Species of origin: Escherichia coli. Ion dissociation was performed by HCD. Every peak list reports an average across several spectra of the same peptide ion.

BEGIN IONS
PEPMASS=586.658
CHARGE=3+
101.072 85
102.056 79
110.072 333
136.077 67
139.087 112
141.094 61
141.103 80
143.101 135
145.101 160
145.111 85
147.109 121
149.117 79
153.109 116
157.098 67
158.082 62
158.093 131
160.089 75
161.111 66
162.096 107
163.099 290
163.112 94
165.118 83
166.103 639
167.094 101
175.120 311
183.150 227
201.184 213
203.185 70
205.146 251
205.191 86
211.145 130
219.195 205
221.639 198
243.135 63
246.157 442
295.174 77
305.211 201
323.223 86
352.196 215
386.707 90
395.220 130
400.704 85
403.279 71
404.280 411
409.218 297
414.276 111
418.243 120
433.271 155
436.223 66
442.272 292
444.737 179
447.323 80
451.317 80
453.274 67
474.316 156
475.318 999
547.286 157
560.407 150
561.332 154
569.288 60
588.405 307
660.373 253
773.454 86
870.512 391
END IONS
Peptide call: [+304.2054]-HFNNAPIIEVSGR (confidence 0.99)
Mods: an iTRAQ 8-plex tag on the N-terminus; Elemental formula: C71[13C]7H124N23[15N]O22; Theoretical neutral mass: 1756.9527 Da; Cleavages seen: 11 of 12; Protein match: ATP-dependent RNA helicase HrpA (hrpA, P43329); Position in protein: 240-252; Protein's organism: Escherichia coli; Order not shown by the fragments: S11-G12
Fragment assignments: imm E (102.056); imm H (110.072); y_1-17 (158.093); y_3^2 (160.089); y_1 (175.120); b_1^2 (221.639); b_2^2 (295.174); tag ion (305.211); b_3^2 (352.196); b_4-17^2 (400.704); b_4^2 (409.218); a_1 (414.276); y_4 (418.243); b_5-17^2 (436.223); b_1 (442.272); b_5^2 (444.737); PIIE internal (453.274); y_5 (547.286); y_6 (660.373); y_7 (773.454); y_8 (870.512)